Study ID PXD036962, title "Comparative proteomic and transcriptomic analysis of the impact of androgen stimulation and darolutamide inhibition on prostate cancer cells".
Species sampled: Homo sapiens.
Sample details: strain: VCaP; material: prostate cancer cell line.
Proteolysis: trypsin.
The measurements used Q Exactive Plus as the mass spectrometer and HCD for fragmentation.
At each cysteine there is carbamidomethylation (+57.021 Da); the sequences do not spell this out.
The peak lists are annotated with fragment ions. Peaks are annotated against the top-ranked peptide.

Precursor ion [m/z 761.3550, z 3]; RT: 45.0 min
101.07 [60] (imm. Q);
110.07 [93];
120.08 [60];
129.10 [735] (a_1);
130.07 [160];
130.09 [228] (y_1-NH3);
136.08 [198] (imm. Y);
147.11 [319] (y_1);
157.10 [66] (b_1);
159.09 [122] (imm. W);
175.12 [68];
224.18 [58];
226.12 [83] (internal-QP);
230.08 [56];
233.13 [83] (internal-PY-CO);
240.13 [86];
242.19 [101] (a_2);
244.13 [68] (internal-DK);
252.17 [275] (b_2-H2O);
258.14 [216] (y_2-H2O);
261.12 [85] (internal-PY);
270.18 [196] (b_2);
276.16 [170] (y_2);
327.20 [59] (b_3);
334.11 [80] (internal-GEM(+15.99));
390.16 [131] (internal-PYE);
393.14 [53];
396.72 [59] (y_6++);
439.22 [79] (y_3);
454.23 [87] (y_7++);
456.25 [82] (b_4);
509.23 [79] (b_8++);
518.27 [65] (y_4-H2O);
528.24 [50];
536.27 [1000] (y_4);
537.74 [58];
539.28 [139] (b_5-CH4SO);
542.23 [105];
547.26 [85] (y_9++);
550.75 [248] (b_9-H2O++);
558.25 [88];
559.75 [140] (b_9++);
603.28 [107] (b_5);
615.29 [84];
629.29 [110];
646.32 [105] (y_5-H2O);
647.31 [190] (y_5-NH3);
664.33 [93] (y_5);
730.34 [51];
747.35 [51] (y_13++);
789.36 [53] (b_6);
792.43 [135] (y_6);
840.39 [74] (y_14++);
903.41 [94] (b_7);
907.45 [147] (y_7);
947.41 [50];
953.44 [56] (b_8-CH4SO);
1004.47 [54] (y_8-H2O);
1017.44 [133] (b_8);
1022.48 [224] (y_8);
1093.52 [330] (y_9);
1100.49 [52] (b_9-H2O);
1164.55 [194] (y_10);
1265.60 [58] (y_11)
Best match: (+27.99)-KLGEM(+15.99)WNNTAADDKQPYEK
Assignment confidence: 90%
Formula: C98H148N26O35S
Calculated mass: 2281.0321 Da
Cleavages seen: 18 of 18
From protein: High mobility group protein B1 (HMGB1, P09429)
Species: Homo sapiens
Measured neutral mass: 2281.043 Da
Order not shown by the fragments: none